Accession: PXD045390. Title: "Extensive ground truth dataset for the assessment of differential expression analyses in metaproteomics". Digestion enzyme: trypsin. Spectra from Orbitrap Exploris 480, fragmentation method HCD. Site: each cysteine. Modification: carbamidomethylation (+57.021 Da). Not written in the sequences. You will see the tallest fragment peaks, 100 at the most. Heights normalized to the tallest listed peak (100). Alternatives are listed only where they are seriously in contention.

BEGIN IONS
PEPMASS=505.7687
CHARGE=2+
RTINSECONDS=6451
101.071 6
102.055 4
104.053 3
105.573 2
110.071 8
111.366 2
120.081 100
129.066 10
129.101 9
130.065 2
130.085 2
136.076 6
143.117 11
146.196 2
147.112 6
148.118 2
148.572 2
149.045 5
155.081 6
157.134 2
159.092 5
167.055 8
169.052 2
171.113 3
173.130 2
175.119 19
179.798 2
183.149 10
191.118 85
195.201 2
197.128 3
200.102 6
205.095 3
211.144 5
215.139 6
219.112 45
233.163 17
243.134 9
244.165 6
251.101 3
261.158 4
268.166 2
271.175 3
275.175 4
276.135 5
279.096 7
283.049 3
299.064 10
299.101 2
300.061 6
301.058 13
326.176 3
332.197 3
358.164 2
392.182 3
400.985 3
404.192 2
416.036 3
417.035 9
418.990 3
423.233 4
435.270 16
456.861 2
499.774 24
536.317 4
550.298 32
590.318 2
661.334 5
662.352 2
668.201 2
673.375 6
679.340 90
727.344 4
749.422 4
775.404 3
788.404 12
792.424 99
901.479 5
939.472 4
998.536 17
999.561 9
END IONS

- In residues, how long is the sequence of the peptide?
  Residues: 8.

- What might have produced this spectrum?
    AFIEDFLR: probable, 95%

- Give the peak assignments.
  175.119 is y1, 435.270 is y3, 550.298 is y4, 679.340 is y5, 792.424 is y6, 219.112 is b2, 332.197 is b3, 271.175 is y2-NH3, 661.334 is y5-H2O, 775.404 is y6-NH3, 191.118 is a2, 215.139 is internal-IE-CO, 233.163 is internal-FI-CO, 243.134 is internal-IE, 261.158 is internal-FI, 102.055 is immonium E, 120.081 is immonium F
Probable second peptide in the scan: AGAFGIPIDHIFTR [z=3] - 129.066 is b2, 200.102 is b3, 404.192 is b5, 423.233 is y3, 536.317 is y4, 673.375 is y5, 788.404 is y6, 998.536 is y8